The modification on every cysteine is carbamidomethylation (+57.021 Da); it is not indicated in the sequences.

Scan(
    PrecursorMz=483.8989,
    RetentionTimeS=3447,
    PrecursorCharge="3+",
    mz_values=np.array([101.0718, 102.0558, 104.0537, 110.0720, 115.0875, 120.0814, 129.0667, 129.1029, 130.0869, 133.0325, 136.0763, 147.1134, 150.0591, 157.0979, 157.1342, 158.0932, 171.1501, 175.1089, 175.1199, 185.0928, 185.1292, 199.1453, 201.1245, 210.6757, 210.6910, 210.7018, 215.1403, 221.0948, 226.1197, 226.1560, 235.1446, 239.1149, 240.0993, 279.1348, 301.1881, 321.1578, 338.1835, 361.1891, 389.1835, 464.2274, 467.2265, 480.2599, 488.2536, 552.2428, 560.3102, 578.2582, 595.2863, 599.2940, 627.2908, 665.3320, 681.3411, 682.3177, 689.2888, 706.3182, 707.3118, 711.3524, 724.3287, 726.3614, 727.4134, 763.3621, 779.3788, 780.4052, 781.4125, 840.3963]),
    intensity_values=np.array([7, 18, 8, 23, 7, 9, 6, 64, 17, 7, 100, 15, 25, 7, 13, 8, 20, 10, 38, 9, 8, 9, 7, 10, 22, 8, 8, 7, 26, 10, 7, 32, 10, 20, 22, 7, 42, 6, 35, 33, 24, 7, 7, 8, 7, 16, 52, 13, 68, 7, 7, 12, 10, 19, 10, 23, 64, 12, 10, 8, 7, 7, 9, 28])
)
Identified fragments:
101.0718  imm Q
102.0558  imm E
110.0720  imm H
136.0763  imm Y
158.0932  y_1-NH3
175.1199  y_1
226.1197  PQ internal
239.1149  b_2
321.1578  y_2-NH3
338.1835  y_2
389.1835  PQY internal
464.2274  b_4
467.2265  y_3
488.2536  PQYV internal
578.2582  y_4-NH3
595.2863  y_4
599.2940  a_5
627.2908  b_5
706.3182  y_5-H2O
724.3287  y_5
726.3614  b_6
Interpretation: THPQYVEQEYR, 99%
PTMs: none; Chemical formula: C64H92N18O21; Share of listed intensity explained: 55%; Bonds covered: 8 of 10; Observed mass: 1448.675 Da; Order not shown by the fragments: T1-H2, P3-Q4

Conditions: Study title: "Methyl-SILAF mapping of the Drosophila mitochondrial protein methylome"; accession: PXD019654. This sample is of Drosophila melanogaster origin. Protein digestion was performed with trypsin. Ion dissociation was performed by HCD.